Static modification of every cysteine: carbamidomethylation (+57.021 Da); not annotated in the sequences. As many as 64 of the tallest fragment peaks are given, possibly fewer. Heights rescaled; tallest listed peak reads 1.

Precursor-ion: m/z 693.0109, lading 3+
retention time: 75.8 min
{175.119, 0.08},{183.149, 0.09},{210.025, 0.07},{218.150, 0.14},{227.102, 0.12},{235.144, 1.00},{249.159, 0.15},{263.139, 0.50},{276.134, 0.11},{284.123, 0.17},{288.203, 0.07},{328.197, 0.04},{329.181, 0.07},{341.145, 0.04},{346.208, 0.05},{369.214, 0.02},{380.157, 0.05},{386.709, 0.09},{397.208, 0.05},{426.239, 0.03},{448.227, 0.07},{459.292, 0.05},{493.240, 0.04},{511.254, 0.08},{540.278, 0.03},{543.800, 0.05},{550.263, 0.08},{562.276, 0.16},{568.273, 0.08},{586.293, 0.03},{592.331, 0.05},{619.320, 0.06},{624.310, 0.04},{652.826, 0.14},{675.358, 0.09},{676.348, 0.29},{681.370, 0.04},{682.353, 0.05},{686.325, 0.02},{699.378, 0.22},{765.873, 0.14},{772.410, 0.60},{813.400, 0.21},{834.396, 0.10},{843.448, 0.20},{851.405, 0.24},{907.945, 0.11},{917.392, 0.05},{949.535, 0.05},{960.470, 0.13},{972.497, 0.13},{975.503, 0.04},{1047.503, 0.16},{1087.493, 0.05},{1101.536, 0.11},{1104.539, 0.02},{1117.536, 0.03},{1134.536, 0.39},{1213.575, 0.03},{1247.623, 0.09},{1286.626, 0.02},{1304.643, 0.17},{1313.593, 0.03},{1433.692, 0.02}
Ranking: {"VYLGGGPEGLSSFHGCLQAK": 0.99}
Share of listed intensity explained: 58% | Bonds covered: 15 of 19 | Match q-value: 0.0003 | Protein match: Vitamin K-dependent protein S isoform X1 (LOC106612582, A0A1S3SYC9) | Order taken from the database: V1-Y2, A19-K20
Fragment ions: 218.15 y2; 227.10 PE internal; 235.14 a2; 263.14 b2; 284.12 GPE internal; 328.20 y3-H2O; 329.18 y3-NH3; 341.15 GGPE internal; 346.21 y3; 397.21 PEGL internal; 459.29 y4; 619.32 y5; 624.31 y11 2+; 652.83 y12 2+; 676.35 y6; 765.87 y14 2+; 813.40 y7; 851.41 y17 2+; 907.95 y18 2+; 960.47 y8; 1047.50 y9; 1134.54 y10; 1247.62 y11; 1286.63 y12-H2O; 1304.64 y12; 1433.69 y13
Probably co-isolated: KQNSAGIFQEEAPINSWR, 3+, precursor 692.35. Ions: 175.12 y1; 448.23 y3; 562.28 y4; 586.29 b6; 675.36 y5; 699.38 b7; 772.41 y6; 843.45 y7; 1101.54 y9

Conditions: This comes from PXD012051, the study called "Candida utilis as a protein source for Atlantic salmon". The sample was prepared from Salmo salar. Sample conditions: material: blood plasma. The proteins were cleaved with trypsin. For these measurements the instrument was Q Exactive.